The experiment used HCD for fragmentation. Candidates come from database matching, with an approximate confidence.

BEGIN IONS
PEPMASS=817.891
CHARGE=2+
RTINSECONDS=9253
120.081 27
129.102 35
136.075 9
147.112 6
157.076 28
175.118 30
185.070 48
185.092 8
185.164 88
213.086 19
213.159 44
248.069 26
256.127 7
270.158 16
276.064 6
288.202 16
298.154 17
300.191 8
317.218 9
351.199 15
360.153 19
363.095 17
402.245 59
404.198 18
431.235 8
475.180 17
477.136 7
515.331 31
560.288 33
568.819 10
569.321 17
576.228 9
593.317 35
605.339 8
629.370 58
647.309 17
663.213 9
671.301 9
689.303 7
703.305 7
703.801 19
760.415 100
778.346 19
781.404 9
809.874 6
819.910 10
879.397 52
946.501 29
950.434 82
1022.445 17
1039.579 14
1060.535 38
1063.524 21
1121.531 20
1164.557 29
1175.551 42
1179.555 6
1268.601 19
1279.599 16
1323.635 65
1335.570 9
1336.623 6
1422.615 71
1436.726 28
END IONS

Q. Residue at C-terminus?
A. Arginine, written R.

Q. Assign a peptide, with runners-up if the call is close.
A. LVSC(cam)DNWMNINLR
ID confidence: confident, 99%

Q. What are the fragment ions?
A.
175.12  y1
185.16  a2
213.16  b2
248.07  int SC(cam)
276.06  int C(cam)D
288.20  y2
300.19  b3
363.10  int SC(cam)D
402.25  y3
477.14  int SC(cam)DN
515.33  y4
629.37  y5
689.30  b6
703.31  y11-NH3^2
760.42  y6
946.50  y7
1060.54  y8
1175.55  y9
1335.57  y10
1422.62  y11

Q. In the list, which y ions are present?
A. y1, y2, y3, y4, y5, y6, y7, y8, y9, y10 and y11.

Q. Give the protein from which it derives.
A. U6 snRNA-associated Sm-like protein LSm4 (LSM4, Q9Y4Z0), residues 29 to 41.

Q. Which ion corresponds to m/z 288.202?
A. For m/z 288.202, the assignment is y2: the last 2 residues (LR), charge 1+.